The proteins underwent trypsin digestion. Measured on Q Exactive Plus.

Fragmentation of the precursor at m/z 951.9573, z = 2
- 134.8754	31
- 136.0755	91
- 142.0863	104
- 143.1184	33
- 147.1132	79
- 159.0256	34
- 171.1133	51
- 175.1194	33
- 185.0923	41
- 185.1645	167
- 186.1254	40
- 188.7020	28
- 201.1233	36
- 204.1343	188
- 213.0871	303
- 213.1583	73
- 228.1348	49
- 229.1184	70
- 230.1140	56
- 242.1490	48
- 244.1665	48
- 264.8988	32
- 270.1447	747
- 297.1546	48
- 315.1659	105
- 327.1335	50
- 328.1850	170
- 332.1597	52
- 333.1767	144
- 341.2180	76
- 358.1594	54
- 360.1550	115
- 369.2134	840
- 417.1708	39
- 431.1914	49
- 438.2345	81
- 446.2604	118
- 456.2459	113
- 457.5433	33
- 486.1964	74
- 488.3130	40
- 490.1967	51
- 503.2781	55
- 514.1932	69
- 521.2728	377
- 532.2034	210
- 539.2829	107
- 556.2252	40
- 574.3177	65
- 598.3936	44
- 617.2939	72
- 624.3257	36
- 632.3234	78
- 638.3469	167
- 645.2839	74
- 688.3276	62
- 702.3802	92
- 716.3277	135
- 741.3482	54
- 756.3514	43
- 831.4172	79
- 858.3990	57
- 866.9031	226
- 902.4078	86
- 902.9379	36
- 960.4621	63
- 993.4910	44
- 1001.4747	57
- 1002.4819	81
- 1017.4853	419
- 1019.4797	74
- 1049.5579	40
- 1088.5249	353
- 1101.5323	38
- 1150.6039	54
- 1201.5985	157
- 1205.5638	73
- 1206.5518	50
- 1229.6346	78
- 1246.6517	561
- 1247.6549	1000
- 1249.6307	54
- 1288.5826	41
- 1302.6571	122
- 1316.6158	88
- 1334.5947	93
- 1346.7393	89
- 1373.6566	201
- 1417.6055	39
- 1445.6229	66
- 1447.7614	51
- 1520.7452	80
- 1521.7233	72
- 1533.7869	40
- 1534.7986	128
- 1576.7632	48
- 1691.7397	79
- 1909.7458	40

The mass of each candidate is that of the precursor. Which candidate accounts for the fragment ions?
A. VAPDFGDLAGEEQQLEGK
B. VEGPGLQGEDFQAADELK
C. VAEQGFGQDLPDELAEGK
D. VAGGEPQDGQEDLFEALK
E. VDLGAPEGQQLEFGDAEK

A; VAPDFGDLAGEEQQLEGK. Matching b and y ions: 17 for A, 4 for B, 6 for C, 5 for D and 4 for E.

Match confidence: 99%
Fragment assignments: 143.1184 a2; 147.1132 y1; 171.1133 b2; 186.1254 y2-H2O; 204.1343 y2; 242.1490 internal-LAG; 315.1659 y3-H2O; 333.1767 y3; 360.1550 internal-PDF; 431.1914 internal-APDF; 446.2604 y4; 532.2034 internal-PDFGD; 574.3177 y5; 645.2839 internal-PDFGDL; 702.3802 y6; 831.4172 y7; 858.3990 y16-NH3++; 866.9031 y16++; 902.4078 y17++; 960.4621 y8; 1017.4853 y9; 1088.5249 y10; 1201.5985 y11; 1316.6158 y12; 1373.6566 y13; 1520.7452 y14